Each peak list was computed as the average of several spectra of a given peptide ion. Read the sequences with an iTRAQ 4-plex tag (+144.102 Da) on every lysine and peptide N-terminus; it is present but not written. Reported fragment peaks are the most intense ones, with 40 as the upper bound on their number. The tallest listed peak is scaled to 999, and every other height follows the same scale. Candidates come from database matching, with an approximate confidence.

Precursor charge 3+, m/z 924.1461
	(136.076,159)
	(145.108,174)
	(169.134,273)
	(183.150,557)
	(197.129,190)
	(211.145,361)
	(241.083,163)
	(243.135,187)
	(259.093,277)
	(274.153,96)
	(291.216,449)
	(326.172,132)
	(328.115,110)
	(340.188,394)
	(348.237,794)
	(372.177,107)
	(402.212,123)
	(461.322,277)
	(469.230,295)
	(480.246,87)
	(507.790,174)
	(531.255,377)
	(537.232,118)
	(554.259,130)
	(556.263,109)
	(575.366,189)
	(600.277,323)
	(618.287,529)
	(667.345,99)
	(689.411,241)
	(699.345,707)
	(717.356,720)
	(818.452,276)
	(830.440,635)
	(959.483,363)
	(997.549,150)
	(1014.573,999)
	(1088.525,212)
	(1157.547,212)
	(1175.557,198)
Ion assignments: 145.108 = intact tag, 169.134 = internal PV-CO, 183.150 = internal PI-CO, 197.129 = internal PV, 211.145 = internal PI, 241.083 = internal EE-H2O, 243.135 = internal LE, 259.093 = internal EE, 274.153 = b(1), 291.216 = y(1), 326.172 = internal PVE, 340.188 = internal PIE, 348.237 = y(2), 372.177 = internal LEE, 402.212 = b(2), 461.322 = y(3), 469.230 = internal PIEE, 507.790 = y(8)++, 531.255 = b(3), 554.259 = internal PVENN, 575.366 = y(4), 600.277 = b(4)-H2O, 618.287 = b(4), 667.345 = internal PVENNI, 689.411 = y(5), 699.345 = b(5)-H2O, 717.356 = b(5), 818.452 = y(6), 830.440 = b(6), 959.483 = b(7), 997.549 = y(8)-NH3, 1014.573 = y(8), 1088.525 = b(8), 1157.547 = b(9)-H2O, 1175.557 = b(9)
Peptide matches:
1) EQESVLEESPIEELPVENNIGK, probability 99%
PTMs: only the fixed ones
Molecular formula: C114[13C]6H196N28[15N]2O44
Monoisotopic mass: 2769.4164 Da
Bonds covered: 16 of 21
Stretches of unproven order: P10-L14, P15-V16

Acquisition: Material from Plasmodium falciparum was analysed. The spectra were recorded with HCD fragmentation.